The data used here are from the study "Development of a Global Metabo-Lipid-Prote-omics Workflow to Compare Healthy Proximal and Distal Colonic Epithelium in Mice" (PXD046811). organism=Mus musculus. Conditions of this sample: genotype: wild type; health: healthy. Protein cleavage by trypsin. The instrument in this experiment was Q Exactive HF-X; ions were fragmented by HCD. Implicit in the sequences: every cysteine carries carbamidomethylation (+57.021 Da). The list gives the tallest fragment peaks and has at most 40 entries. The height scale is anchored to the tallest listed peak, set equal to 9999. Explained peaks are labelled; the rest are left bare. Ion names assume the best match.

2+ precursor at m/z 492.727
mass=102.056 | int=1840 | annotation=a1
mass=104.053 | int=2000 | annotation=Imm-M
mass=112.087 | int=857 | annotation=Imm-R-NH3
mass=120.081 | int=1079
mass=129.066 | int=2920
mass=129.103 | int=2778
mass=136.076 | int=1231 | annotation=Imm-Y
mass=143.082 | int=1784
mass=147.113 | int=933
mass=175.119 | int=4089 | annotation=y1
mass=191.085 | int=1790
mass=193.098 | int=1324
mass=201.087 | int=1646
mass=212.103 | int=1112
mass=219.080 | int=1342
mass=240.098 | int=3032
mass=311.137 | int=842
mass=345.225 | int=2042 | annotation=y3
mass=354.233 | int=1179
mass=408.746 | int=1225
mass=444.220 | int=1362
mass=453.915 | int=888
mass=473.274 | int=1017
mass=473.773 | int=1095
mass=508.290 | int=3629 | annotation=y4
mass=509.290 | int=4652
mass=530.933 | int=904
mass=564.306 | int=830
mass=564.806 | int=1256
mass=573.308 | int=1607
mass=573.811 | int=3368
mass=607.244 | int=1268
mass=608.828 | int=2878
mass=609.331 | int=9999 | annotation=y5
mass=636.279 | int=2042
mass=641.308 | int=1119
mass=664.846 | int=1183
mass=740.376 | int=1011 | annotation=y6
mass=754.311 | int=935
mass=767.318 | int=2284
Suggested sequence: EDMTYAVR (confident)
PTMs: none | Formula: C41H65N11O15S | Intensity explained: 34% | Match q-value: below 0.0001 | Stretches of unproven order: E1-D2, A6-V7